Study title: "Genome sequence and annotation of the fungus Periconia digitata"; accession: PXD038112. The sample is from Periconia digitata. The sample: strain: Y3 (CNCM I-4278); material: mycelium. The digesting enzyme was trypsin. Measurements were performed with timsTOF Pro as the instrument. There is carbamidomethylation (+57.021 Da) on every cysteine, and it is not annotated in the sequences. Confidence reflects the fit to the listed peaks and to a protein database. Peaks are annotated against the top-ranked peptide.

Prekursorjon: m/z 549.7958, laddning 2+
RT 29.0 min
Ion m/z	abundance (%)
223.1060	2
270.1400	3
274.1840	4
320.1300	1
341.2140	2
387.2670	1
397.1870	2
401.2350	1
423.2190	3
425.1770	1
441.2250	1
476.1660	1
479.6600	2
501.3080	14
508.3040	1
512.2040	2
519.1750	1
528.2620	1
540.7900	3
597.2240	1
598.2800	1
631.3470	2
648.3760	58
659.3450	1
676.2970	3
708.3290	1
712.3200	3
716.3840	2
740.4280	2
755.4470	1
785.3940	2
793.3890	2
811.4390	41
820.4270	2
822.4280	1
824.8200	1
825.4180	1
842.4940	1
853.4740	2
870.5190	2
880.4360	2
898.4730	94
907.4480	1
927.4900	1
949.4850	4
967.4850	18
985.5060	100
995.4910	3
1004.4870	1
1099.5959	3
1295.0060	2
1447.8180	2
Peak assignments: 270.1400 = b3-H2O | 274.1840 = y2 | 387.2670 = y3 | 425.1770 = int(YFN) | 441.2250 = y7-NH3 2+ | 501.3080 = y4 | 540.7900 = precursor-H2O 2+ | 598.2800 = b5 | 631.3470 = y5-NH3 | 648.3760 = y5 | 712.3200 = b6 | 811.4390 = y6 | 898.4730 = y7 | 907.4480 = b8-NH3 | 967.4850 = y8-H2O | 985.5060 = y8
Potential peptides: {"ISSYFNIVR": 0.99}
Modified residues: none
Chemical formula: C51H79N13O14
Calculated monoisotopic mass: 1097.5869 Da
Mass error: -9.0 ppm
Cleavages seen: 7 of 8
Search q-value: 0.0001
Precursor neutral mass: 1097.577 Da